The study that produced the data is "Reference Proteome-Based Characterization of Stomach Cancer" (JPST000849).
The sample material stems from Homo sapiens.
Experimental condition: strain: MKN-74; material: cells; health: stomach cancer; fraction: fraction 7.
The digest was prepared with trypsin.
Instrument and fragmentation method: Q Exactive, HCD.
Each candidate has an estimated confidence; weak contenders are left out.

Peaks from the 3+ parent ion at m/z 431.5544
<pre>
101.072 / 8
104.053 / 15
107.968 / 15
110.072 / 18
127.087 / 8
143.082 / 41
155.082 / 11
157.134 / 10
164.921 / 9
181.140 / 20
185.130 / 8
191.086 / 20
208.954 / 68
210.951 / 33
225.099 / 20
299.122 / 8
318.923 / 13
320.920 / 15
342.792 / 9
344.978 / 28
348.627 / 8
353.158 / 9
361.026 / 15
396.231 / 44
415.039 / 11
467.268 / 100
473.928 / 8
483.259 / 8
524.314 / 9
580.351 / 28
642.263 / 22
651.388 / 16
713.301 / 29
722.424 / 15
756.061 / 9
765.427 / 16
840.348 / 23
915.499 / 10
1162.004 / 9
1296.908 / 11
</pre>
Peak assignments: {"y1 +R(+6)": 181.140, "y3 +SQ": 396.231, "y4 +A": 467.268, "y5 +I": 580.351, "y6 +A": 651.388, "y7 +A": 722.424, "b6": 642.263, "b7 +A": 713.301, "a2": 191.086, "internal AA": 143.082, "internal AI-CO": 157.134, "internal AI": 185.130, "internal SH": 225.099, "internal SHQ": 353.158, "Q immonium": 101.072, "M immonium": 104.053, "H immonium": 110.072}
Suggested sequence: SMSHQAAIASQR(+6)
Posterior probability: 0.99
Modified residues: a heavy SILAC label on R12
Chemical formula: C45[13C]6H87N19O18S
Calculated mass: 1291.6398 Da
Precursor mass error: +1.2 ppm
Explained intensity: 55%
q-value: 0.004
Protein match: Vacuolar protein sorting-associated protein 26B (VPS26B, Q4G0F5)
Organism: Homo sapiens
Observed mass: 1291.641 Da
Stretches of unproven order: S1-Q5, S10-Q11